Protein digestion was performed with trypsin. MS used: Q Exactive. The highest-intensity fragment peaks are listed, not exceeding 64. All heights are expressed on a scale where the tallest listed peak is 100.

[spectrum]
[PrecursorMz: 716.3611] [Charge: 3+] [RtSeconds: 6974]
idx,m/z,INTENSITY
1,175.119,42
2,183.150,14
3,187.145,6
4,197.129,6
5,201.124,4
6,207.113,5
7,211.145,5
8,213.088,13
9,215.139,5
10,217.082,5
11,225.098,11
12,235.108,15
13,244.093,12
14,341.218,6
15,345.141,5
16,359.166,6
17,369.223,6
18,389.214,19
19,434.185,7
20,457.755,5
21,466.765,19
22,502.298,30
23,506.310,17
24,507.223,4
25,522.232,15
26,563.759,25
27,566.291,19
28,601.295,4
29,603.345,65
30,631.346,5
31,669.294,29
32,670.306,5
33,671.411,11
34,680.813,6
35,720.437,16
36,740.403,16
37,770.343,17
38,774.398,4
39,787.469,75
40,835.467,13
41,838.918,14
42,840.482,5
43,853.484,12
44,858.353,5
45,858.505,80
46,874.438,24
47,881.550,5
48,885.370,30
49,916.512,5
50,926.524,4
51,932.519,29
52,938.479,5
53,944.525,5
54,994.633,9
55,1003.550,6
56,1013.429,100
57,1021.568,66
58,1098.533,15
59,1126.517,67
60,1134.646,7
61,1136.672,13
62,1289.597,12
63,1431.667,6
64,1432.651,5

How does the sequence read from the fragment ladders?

Neutral mass 2146.061 Da (precursor m/z 716.3611, 3+).

Stepping through the y ions from the C-terminus, beginning from water plus a proton (19.018):
y1 175.119: +156.101 = R
y3 389.214: +214.095 = a gap that may be D + V (this step gives no order)
y4 502.298: +113.084 = L/I
y5 603.345: +101.047 = T
y7 787.469: +184.124 = a gap that may be A + L/I (this step gives no order)
y8 858.505: +71.036 = A
y9 1021.568: +163.063 = Y
y10 1134.646: +113.078 = L/I
Spacing between the final y ion and MH+: 1012.42 = an unresolved gap

b series from the N-terminal end, starting value H+ (1.007):
b 359.166: +358.159 = an unresolved gap
b 522.232: +163.066 = Y
b 669.294: +147.062 = F
b 770.343: +101.049 = T
b 885.370: +115.027 = D
b 1013.429: +128.059 = Q
b 1126.517: +113.088 = L/I
b 1289.597: +163.080 = Y
b 1431.667: +142.070 = a mass that would fit A + A

The complement of y 787.469 lies 71.06 from b 1431.667: A
The complement of y 603.345 lies 113.06 from b 1431.667: L/I

These steps get as far as (358.159 Da)YFTDQLYAALTL(214.095 Da)R, leaving the gaps open. L = Leu or Ile.

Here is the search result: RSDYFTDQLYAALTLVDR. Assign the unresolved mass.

- RSD: calculated 358.160, observed 358.159
- VD: calculated 214.095, observed 214.095
Whole peptide: calculated 2146.069 Da, measured 2146.061.

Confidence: 0.99
Fragment matches: 175.119 = y1, 187.145 = internal LT-28, 197.129 = internal LT-18, 207.113 = internal YA-28, 215.139 = internal LT, 217.082 = internal TD, 235.108 = internal YA, 244.093 = internal DQ, 345.141 = internal TDQ, 359.166 = b3, 389.214 = y3, 434.185 = b7-18^2+, 502.298 = y4, 507.223 = b8^2+, 522.232 = b4, 563.759 = b9^2+, 603.345 = y5, 669.294 = b5, 680.813 = b11^2+, 770.343 = b6, 787.469 = y7, 840.482 = y8-18, 858.505 = y8, 885.370 = b7, 1003.550 = y9-18, 1013.429 = b8, 1021.568 = y9, 1126.517 = b9, 1134.646 = y10, 1289.597 = b10, 1431.667 = b12